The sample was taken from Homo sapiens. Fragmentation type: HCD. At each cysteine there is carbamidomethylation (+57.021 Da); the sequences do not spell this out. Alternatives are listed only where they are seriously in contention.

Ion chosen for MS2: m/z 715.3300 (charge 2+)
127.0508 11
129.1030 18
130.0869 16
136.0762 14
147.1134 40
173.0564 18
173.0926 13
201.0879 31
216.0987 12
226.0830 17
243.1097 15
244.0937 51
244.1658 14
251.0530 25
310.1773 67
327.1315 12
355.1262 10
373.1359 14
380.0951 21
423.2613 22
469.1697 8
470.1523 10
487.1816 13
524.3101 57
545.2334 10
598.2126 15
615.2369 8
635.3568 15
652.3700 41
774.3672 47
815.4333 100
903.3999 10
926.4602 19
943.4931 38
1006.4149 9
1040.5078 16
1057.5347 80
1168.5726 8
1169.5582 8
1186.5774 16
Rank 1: GDAENQYQTLYK
Probability: 90%
Chemical formula: C62H92N16O23 | Theoretical neutral mass: 1428.6521 Da | Mass error: -4.7 ppm | Intensity explained: 82% | Bonds covered: 10 of 11 | Order not fixed by the main ion series: G1-D2
Explained peaks: 147.1134 is y1; 310.1773 is y2; 423.2613 is y3; 524.3101 is y4; 652.3700 is y5; 815.4333 is y6; 943.4931 is y7; 1057.5347 is y8; 1186.5774 is y9; 173.0564 is b2; 244.0937 is b3; 373.1359 is b4; 487.1816 is b5; 615.2369 is b6; 129.1030 is y1-H2O; 130.0869 is y1-NH3; 926.4602 is y7-NH3; 1040.5078 is y8-NH3; 1168.5726 is y9-H2O; 1169.5582 is y9-NH3; 226.0830 is b3-H2O; 355.1262 is b4-H2O; 469.1697 is b5-H2O; 470.1523 is b5-NH3; 598.2126 is b6-NH3; 216.0987 is a3; 173.0926 is internal-AE-CO; 201.0879 is internal-AE; 243.1097 is internal-NQ; 136.0762 is imm(Y)